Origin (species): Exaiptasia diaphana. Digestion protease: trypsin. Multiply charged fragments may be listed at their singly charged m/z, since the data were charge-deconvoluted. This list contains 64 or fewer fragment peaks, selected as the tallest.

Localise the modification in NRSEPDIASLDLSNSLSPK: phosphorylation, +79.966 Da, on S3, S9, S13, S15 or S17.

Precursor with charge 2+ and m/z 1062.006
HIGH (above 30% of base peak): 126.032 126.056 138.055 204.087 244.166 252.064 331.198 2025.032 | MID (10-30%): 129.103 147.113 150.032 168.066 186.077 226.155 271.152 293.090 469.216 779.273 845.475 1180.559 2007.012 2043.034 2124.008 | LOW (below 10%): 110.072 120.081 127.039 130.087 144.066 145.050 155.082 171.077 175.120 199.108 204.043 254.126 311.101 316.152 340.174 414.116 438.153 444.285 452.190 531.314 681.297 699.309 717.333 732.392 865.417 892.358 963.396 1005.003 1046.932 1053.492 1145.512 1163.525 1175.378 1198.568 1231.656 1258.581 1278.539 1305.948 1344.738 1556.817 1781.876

Evidence: b6 at 779.273, y13 at 1344.738 and y15 at 1556.817. Fits S3. Does not fit S9. S3 fits b6 at 779.273, y8 at 845.475 and y15 at 1556.817; the alternative, S13, fails to. When tested against b6 at 779.273, y8 at 845.475 and y15 at 1556.817, the placement at S3 holds and the placement at S15 does not. Modification site S3, peptide NRS(+79.97)EPDIASLDLSNSLSPK.

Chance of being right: 0.99
Annotated peaks:
| m/z | ion |
|---|---|
| 129.103 | y1-H2O |
| 130.087 | y1-NH3 |
| 147.113 | y1 |
| 226.155 | y2-H2O |
| 244.166 | y2 |
| 254.126 | b2-NH3 |
| 271.152 | b2 |
| 316.152 | int SLD |
| 331.198 | y3 |
| 340.174 | b3-H3PO4 |
| 438.153 | b3 |
| 444.285 | y4 |
| 469.216 | b4-H3PO4 |
| 531.314 | y5 |
| 681.297 | b6-H3PO4 |
| 732.392 | y7 |
| 779.273 | b6 |
| 845.475 | y8 |
| 865.417 | b8-H3PO4 |
| 892.358 | b7 |
| 963.396 | b8 |
| 1053.492 | p-NH3++ |
| 1145.512 | b10-H2O |
| 1180.559 | b11-H3PO4 |
| 1231.656 | y12 |
| 1278.539 | b11 |
| 1344.738 | y13 |
| 1556.817 | y15 |
| 1781.876 | b17-H3PO4 |